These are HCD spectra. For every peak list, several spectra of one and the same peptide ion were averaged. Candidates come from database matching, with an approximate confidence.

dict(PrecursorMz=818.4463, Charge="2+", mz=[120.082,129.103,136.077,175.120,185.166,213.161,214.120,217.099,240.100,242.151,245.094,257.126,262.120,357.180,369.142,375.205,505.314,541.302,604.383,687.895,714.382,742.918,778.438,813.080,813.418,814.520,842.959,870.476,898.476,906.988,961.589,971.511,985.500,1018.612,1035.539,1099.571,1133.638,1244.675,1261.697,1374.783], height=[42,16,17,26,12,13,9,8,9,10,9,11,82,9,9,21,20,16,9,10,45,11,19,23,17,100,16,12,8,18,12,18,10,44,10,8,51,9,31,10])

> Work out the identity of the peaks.
175.120 [y1 +R]; 505.314 [y4 +TTK]; 604.383 [y5 +V]; 814.520 [y7 +PL]; 961.589 [y8 +F]; 1018.612 [y9 +G]; 1133.638 [y10 +D]; 1261.697 [y11 +Q]; 1374.783 [y12 +L]; 687.895 [y12^2+]; 262.120 [b2 +FN]; 375.205 [b3 +L]; 1244.675 [y11-NH3]; 245.094 [b2-NH3]; 185.166 [LV-CO internal]; 213.161 [LV internal]; 242.151 [LQ internal]; 357.180 [LQD internal]; 120.082 [imm. F]

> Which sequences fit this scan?
1) FNLQDGFPLVTTKR, probability 99%

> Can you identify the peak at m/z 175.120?
Assignment for m/z 175.120: y1, i.e. the last residue (R), charge 1+.

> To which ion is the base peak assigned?
The signal at m/z 814.520 corresponds to y7, namely the last 7 residues (PLVTTKR), charge 1+.

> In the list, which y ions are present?
y1, y4, y5, y7, y8, y9, y10, y11 and y12.